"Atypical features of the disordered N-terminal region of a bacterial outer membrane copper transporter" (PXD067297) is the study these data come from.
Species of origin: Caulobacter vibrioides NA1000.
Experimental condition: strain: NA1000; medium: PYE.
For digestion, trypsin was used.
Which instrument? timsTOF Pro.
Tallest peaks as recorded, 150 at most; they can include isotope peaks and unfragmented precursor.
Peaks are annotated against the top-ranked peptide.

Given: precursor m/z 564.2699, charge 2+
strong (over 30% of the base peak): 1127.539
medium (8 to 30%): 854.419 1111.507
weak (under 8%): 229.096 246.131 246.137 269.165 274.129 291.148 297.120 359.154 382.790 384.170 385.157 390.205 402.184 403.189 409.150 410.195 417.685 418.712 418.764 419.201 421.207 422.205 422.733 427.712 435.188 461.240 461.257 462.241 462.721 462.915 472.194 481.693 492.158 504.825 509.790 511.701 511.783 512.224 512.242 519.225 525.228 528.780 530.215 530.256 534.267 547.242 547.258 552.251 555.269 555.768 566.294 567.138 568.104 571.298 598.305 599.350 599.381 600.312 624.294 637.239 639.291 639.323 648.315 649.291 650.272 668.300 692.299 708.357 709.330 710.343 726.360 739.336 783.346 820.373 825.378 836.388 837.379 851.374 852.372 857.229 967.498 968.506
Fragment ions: 384.170 b3-H2O, 385.157 b3-NH3, 390.205 y3, 402.184 b3, 403.189 b3 M+1, 417.685 b7-H2O++, 418.712 y7-H2O++, 419.201 y7-NH3++, 427.712 y7++, 461.240 y4, 462.241 y4 M+1, 512.224 b4-H2O, 555.269 parent-H2O++, 598.305 y5, 649.291 b5-H2O, 650.272 b5-NH3, 708.357 y6-H2O, 709.330 y6-NH3, 726.360 y6, 837.379 y7-NH3, 852.372 b7, 854.419 y7, 967.498 y8
Best hit: C[Carbamidomethyl]LQQHANTR [99%]
PTMs: carbamidomethylation on C1 | Molecular formula: C44H74N18O15S | Matched intensity: 22% | Bonds covered: 7 of 8 | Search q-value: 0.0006 | Measured neutral mass: 1126.525 Da | Order not shown by the fragments: T8-R9